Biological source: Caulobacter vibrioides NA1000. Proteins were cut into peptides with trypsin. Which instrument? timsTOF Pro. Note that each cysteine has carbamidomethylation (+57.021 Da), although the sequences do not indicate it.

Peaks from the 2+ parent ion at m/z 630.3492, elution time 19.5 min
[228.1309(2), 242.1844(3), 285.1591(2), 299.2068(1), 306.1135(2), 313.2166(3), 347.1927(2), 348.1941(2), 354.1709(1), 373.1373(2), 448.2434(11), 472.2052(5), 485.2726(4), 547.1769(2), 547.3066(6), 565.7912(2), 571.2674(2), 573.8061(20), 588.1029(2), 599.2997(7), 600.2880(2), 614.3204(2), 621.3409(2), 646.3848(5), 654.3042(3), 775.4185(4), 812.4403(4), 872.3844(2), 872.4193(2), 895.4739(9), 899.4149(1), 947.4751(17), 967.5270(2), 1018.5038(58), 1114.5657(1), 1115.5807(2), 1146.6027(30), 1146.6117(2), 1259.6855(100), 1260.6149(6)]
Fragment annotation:
ion	m/z
y3	347.19
y4	448.24
y5	547.31
y6	646.38
y7	775.42
y9	947.48
y10	1018.50
y11	1146.60
y11 2+	573.81
b2	242.18
b5	485.27
b6	614.32
b8	812.44
y8-H2O	872.42
b7-H2O 2+	348.19
b9-H2O	895.47
b10-NH3	967.53
p-H2O 2+	621.34
p	1259.69
int AGDE	373.14
Best candidate: LKAGDEVVTAEK, probability 0.99
Formula: C54H94N14O20
Matched intensity: 85%
Bonds covered: 8 of 11
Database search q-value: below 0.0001
Protein: Large ribosomal subunit protein uL2 (rplB, B8H4D7)
Organism: Caulobacter vibrioides
Observed mass: 1258.684 Da
Residues the ladder does not order: G4-D5, A10-K12